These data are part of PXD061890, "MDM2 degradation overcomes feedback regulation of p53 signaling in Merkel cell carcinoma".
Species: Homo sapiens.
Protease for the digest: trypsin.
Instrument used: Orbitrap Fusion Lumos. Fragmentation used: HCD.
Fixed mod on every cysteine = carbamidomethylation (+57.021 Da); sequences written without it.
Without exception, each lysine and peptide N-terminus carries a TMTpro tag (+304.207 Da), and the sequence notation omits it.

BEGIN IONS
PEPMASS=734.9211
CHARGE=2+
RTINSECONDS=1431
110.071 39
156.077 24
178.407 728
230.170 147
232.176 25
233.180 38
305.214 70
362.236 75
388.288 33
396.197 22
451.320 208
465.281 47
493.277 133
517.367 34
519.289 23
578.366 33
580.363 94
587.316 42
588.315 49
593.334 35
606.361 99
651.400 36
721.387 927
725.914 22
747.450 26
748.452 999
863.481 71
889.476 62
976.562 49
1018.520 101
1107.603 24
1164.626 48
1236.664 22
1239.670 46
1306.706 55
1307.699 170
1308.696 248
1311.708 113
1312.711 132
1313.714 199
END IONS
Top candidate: GMLDPAEK
Confidence in the match: high
Calculated mass: 1467.8252 Da | Precursor mass error: +1.6 ppm | Share of listed intensity explained: 57% | Species: Homo sapiens | Neutral mass: 1467.828 Da | Order taken from the database: none
Peak labels:
* 451.320 = y1
* 580.363 = y2
* 651.400 = y3
* 748.452 = y4
* 863.481 = y5
* 976.562 = y6
* 1107.603 = y7
* 362.236 = b1
* 493.277 = b2
* 606.361 = b3
* 721.387 = b4
* 889.476 = b6
* 1018.520 = b7
* 465.281 = a2
* 578.366 = a3
* 725.914 = precursor-H2O(2+)
* 305.214 = tag ion